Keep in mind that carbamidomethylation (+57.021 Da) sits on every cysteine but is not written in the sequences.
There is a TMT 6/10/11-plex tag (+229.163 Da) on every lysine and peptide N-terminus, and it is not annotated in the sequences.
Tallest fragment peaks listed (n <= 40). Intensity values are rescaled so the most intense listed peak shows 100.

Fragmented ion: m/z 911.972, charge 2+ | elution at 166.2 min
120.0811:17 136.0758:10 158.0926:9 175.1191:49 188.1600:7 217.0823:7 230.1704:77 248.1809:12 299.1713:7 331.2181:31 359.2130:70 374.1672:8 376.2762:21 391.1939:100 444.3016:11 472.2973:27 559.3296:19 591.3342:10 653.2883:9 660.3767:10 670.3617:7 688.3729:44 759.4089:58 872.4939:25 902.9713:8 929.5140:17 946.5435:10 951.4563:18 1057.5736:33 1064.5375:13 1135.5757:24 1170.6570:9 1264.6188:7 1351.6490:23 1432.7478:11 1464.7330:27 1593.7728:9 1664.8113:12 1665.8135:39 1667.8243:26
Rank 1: ELSEALGQIFDSQ[+0.9840]R [98%]
Modified residues: deamidation on Q13 | Calculated monoisotopic mass: 1821.9311 Da | Share of listed intensity explained: 83% | From protein: Galectin-3-binding protein (LGALS3BP, Q08380) | Residues: 138-151
Interpreted peaks: 120.0811 immonium F, 158.0926 y1-17, 175.1191 y1, 217.0823 internal SE, 230.1704 intact tag, 299.1713 internal LGQ, 331.2181 a1, 359.2130 b1, 374.1672 y3-17, 391.1939 y3, 444.3016 a2, 472.2973 b2, 559.3296 b3, 653.2883 y5, 660.3767 a4, 670.3617 b4-18, 688.3729 b4, 759.4089 b5, 872.4939 b6, 902.9713 precursor-18^2+, 929.5140 b7, 951.4563 y8, 1057.5736 b8, 1064.5375 y9, 1135.5757 y10, 1170.6570 b9, 1264.6188 y11, 1351.6490 y12, 1432.7478 b11, 1464.7330 y13

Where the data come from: Sample origin: Homo sapiens. Experimental condition: material: lung tissue; clinical group: never-smoker lung adenocarcinoma without EGFR or ALK alteration; extract: tryptic peptides, high-pH reversed-phase fraction, global proteome; fraction: 10. Enzyme: trypsin. Instrument used: Q Exactive. Fragmentation used: HCD.